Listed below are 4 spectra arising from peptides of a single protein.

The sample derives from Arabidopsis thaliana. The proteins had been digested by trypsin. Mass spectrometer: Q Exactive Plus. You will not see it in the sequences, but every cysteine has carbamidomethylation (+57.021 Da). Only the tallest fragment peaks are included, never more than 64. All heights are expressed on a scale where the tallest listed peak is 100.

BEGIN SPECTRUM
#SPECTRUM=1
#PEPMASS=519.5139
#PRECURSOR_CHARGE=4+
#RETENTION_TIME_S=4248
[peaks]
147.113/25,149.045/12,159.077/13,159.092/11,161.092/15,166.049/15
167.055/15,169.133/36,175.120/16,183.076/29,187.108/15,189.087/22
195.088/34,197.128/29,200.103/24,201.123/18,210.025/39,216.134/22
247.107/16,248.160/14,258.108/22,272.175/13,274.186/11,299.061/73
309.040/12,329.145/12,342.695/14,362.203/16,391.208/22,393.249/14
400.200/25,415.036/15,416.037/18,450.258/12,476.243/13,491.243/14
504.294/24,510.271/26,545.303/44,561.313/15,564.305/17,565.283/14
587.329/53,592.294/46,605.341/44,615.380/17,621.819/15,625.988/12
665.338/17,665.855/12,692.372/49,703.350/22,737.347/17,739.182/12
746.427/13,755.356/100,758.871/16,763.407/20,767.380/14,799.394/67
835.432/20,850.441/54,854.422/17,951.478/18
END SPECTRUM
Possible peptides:
1. AQDVKQYDISKPHDTTTK	very high, 99%
Peak labels: 799.394 is y7, 183.076 is b2-17, 147.113 is y1, 400.200 is y7^2+, 200.103 is b2, 703.350 is y12^2+, 564.305 is y10^2+, 758.871 is y13-17^2+, 621.819 is y11^2+, 248.160 is y2, 565.283 is y5, 767.380 is y13^2+, 625.988 is y16^3+, 450.258 is y4

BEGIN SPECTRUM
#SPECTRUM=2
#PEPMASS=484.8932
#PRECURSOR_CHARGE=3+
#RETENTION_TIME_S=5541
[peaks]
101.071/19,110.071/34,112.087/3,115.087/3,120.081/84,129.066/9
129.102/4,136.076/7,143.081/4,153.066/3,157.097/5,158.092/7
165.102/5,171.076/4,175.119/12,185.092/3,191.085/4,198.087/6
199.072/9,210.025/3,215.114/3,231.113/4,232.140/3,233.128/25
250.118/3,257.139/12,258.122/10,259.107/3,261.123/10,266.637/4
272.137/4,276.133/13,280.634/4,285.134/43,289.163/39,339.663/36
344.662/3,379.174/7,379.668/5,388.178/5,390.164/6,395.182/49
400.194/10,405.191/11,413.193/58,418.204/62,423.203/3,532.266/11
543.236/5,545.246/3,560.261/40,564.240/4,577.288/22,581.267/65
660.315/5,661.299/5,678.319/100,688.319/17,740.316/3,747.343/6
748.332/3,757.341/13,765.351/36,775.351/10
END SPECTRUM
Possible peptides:
1. HFQFQSPYEGGR	very high, 99%
Peak labels: 678.319 is y6, 120.081 is imm(F), 581.267 is y5, 418.204 is y4, 413.193 is b3, 395.182 is b3-18, 285.134 is b2, 560.261 is b4, 289.163 is y3, 339.663 is y6^2+, 765.351 is y7, 110.071 is imm(H), 233.128 is int PY-28, 101.071 is imm(Q), 688.319 is b5, 757.341 is b6-18, 276.133 is int FQ, 175.119 is y1, 257.139 is a2, 532.266 is a4, 261.123 is int PY, 775.351 is b6, 400.194 is y4-18, 136.076 is imm(Y), 158.092 is y1-17, 379.174 is b6-18^2+, 390.164 is int PYE, 747.343 is y7-18, 661.299 is y6-17, 379.668 is b6-17^2+, 388.178 is b6^2+, 543.236 is b4-17, 157.097 is int SP-28, 660.315 is y6-18, 272.137 is y3-17, 280.634 is b4^2+, 564.240 is y5-17, 185.092 is int SP, 748.332 is y7-17, 215.114 is y2-17, 232.140 is y2, 112.087 is imm(R-17), 423.203 is int FQF, 344.662 is b5^2+

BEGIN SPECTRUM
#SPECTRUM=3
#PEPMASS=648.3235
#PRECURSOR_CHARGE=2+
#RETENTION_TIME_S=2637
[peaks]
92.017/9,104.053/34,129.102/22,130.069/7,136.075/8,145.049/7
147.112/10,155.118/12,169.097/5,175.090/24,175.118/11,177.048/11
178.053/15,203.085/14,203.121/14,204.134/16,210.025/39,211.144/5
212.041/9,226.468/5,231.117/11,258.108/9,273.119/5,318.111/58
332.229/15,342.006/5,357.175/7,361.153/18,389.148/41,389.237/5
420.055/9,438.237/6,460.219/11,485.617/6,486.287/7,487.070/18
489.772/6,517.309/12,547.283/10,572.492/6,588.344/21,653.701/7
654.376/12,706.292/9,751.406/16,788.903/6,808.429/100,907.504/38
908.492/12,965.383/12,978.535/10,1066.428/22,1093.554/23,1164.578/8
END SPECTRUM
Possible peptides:
1. MADAVGYAGQKGK	very high, 99%
Peak labels: 808.429 is y8, 318.111 is b3, 389.148 is b4, 907.504 is y9, 104.053 is imm(M), 175.090 is a2, 1093.554 is y11, 129.102 is y1-18, 588.344 is y6, 361.153 is a4, 204.134 is y2, 751.406 is y7, 332.229 is y3, 203.085 is b2, 517.309 is y5, 978.535 is y10, 147.112 is y1, 547.283 is y11^2+, 258.108 is int ADA, 136.075 is imm(Y), 357.175 is int ADAV, 489.772 is y10^2+

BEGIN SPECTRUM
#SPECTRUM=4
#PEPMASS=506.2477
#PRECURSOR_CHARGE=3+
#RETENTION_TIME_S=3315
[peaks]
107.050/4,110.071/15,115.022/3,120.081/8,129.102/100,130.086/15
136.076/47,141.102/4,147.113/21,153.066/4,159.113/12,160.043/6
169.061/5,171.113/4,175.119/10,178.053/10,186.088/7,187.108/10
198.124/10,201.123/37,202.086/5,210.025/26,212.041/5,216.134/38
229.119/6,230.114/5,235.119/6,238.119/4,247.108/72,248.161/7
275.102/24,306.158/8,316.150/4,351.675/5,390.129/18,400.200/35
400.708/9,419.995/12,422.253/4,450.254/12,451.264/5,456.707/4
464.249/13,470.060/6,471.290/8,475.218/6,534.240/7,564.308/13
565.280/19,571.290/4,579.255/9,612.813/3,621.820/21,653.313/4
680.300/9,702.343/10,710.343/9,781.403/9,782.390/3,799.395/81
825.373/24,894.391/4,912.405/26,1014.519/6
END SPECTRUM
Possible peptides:
1. (pyro)-QYDISKPHDTTTK	very high, 99%
Peak labels: 129.102 is y1-18, 799.395 is y7, 247.108 is a2, 136.076 is imm(Y), 216.134 is int SK, 201.123 is int IS, 400.200 is y7^2+, 275.102 is b2, 147.113 is y1, 621.820 is y11^2+, 565.280 is y5, 390.129 is b3, 130.086 is y1-17, 110.071 is imm(H), 564.308 is y10^2+, 464.249 is y8^2+, 450.254 is y4, 198.124 is int SK-18, 702.343 is y6, 534.240 is b9^2+, 248.161 is y2, 229.119 is int DI, 235.119 is int PH, 1014.519 is y9, 351.675 is y6^2+, 316.150 is int DIS, 612.813 is y11-18^2+

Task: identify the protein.
Oleosin 21.2 kDa (At5g40420, Q39165).

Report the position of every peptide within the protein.
HFQFQSPYEGGR (13-24), MADAVGYAGQKGK (149-161), AQDVKQYDISKPHDTTTK (171-188), QYDISKPHDTTTK (176-188).

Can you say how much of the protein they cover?
Coverage by residue: 43 of 199 (22%).